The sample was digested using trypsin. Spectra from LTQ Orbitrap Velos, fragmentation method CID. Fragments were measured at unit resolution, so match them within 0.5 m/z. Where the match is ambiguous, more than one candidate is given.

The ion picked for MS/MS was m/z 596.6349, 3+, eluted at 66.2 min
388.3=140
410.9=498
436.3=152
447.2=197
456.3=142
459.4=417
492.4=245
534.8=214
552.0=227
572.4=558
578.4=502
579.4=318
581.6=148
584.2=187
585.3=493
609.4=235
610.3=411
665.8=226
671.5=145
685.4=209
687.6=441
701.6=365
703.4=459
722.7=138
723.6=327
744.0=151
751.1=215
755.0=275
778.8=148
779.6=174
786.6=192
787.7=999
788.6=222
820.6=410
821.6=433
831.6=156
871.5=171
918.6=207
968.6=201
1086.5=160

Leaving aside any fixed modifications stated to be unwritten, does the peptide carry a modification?
The answer is no.

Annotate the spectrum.
447.2	y4
610.3	y5
723.6	y6
820.6	y7
410.9	y7++
492.4	y8++
687.6	y11++
744.0	y12++
787.7	y13++
578.4	b5
968.6	b8
671.5	b11++

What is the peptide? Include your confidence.
DVSLYLNYPLYSNAR
ID confidence: 99%

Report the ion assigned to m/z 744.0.
m/z 744.0 represents y12++, namely the last 12 residues (LYLNYPLYSNAR), charge 2+.

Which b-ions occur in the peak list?
b5, b8 and b11.